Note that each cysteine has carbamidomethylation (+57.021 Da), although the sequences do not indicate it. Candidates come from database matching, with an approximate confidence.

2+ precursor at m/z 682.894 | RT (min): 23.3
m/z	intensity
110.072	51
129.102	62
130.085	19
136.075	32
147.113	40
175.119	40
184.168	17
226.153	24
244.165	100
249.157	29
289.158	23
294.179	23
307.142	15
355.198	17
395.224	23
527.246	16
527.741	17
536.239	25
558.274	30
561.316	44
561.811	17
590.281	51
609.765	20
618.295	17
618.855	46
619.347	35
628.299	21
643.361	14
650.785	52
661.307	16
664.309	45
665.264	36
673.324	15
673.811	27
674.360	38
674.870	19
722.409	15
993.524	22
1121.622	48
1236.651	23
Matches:
1. KPFNRPPGVQPK (90%)
Monoisotopic mass: 1363.7725 Da
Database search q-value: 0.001
Source protein: Tyrosine-protein kinase SYK (Syk, P48025)
Neutral mass: 1363.773 Da
Interpreted peaks:
110.072	51	unknown
129.102	62	y1-H2O
130.085	19	y1-NH3
136.075	32	unknown
147.113	40	y1
175.119	40	unknown
184.168	17	unknown
226.153	24	b2
244.165	100	y2
249.157	29	unknown
289.158	23	unknown
294.179	23	unknown
307.142	15	unknown
355.198	17	y3-NH3
395.224	23	unknown
527.246	16	unknown
527.741	17	unknown
536.239	25	unknown
558.274	30	unknown
561.316	44	b10^2
561.811	17	y10-NH3^2
590.281	51	unknown
609.765	20	unknown
618.295	17	unknown
618.855	46	y11^2
619.347	35	unknown
628.299	21	unknown
643.361	14	b5
650.785	52	unknown
661.307	16	unknown
664.309	45	unknown
665.264	36	unknown
673.324	15	unknown
673.811	27	unknown
674.360	38	unknown
674.870	19	unknown
722.409	15	y7
993.524	22	unknown
1121.622	48	b10
1236.651	23	unknown

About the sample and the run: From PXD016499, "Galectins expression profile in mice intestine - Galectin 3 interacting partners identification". The sample was prepared from Mus musculus. Sample conditions: strain: C57BL/6; material: jejunum enterocytes. Peptides were produced with trypsin as the protease. The data were collected using HCD fragmentation.